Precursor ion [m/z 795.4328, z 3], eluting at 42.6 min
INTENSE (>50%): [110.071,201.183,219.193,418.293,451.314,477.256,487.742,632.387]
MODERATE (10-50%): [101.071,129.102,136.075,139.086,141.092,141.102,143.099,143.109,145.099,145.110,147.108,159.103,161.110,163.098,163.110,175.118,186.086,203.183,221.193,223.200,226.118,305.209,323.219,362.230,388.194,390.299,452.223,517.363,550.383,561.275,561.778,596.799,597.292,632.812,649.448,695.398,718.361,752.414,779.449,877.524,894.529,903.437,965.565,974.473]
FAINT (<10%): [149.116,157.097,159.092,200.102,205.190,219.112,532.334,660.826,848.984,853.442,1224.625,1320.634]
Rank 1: (+304.21)-GDPQGQAFSAGVAGGMVVK(+304.21), fairly confident
PTMs: an iTRAQ 8-plex tag on the N-terminus and an iTRAQ 8-plex tag on K19
Molecular formula: C90[13C]14H170N28[15N]2O31S
Calculated mass: 2383.2779 Da
Share of listed intensity explained: 20%
Protein match: Peptidylprolyl isomerase (PCOR1329_LOCUS55891, A0ABN9V9Q5)
Neutral mass: 2383.277 Da
Order not fixed by the main ion series: P3-G11, G14-M16
Peak assignments: 101.07 imm Q; 305.21 whole tag; 362.23 b1; 451.31 y1; 477.26 b2; 550.38 y2; 649.45 y3; 894.53 y6; 965.57 y7; 1320.63 b11

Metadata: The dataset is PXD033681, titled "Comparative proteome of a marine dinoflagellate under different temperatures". Species: Prorocentrum donghaiense. Proteolysis was carried out with trypsin. MS2 spectra: HCD, acquired on Q Exactive.